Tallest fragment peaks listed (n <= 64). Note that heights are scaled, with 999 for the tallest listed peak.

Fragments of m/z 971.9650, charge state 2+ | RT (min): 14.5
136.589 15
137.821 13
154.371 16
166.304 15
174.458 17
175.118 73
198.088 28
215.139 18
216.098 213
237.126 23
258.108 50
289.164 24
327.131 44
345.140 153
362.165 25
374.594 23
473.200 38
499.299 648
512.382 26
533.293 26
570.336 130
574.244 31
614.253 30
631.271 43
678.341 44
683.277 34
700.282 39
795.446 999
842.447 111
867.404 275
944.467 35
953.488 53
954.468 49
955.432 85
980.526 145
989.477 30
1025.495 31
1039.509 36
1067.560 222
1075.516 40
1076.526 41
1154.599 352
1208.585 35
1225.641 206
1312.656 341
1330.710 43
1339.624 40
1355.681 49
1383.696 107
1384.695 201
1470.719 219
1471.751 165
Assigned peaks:
| m/z | ion |
|---|---|
| 175.118 | y1+ +R |
| 289.164 | y2+ +N |
| 499.299 | y4+ +PL |
| 570.336 | y5+ +A |
| 795.446 | y7+ +PQ |
| 980.526 | y9+ +GQ |
| 1067.560 | y10+ +S |
| 1154.599 | y11+ +S |
| 1225.641 | y12+ +A |
| 1312.656 | y13+ +S |
| 1383.696 | y14+ +A |
| 1470.719 | y15+ +S |
| 216.098 | b2+ +SQ |
| 345.140 | b3+ +E |
| 473.200 | b4+ +Q |
| 631.271 | b6+ +SA |
| 1208.585 | y12-NH3+ |
| 198.088 | b2-H2O+ |
| 327.131 | b3-H2O+ |
| 700.282 | b7-H2O+ |
| 258.108 | QE internal |
Candidate sequences:
  SQEQSASASSGQPQAPLNR	confident, 99%
Molecular formula: C77H127N27O32; Intensity explained: 71%; Species: Homo sapiens

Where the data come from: The sample was obtained from Homo sapiens. Recorded for this sample: run type: fraction series; strain: Hep3B; material: cells; health: hepatocellular carcinoma; method: Q Exactive, data-dependent LC-MS/MS; fraction: fraction 19. The fragments were produced by HCD.